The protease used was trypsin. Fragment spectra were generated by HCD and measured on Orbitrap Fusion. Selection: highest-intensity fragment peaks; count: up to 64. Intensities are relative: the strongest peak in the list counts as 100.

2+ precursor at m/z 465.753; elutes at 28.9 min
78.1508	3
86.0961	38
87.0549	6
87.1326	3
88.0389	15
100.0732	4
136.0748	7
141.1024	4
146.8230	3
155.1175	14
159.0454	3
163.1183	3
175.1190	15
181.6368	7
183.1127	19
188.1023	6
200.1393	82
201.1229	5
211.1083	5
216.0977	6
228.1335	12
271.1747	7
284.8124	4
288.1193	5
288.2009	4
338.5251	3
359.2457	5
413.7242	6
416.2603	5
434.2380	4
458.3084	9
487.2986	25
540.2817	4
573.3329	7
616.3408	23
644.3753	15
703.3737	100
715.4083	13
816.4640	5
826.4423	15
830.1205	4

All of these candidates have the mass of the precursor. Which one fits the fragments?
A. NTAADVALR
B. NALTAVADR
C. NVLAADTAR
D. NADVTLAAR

NTAADVALR (A).

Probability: 99%
Peaks accounted for: imm. L/I = 86.0961; a1 = 87.0549; imm. D = 88.0389; y1 = 175.1190; a2 = 188.1023; b2 = 216.0977; y2-NH3 = 271.1747; y2 = 288.2009; y3 = 359.2457; y4 = 458.3084; y5 = 573.3329; y6 = 644.3753; y7 = 715.4083; y8 = 816.4640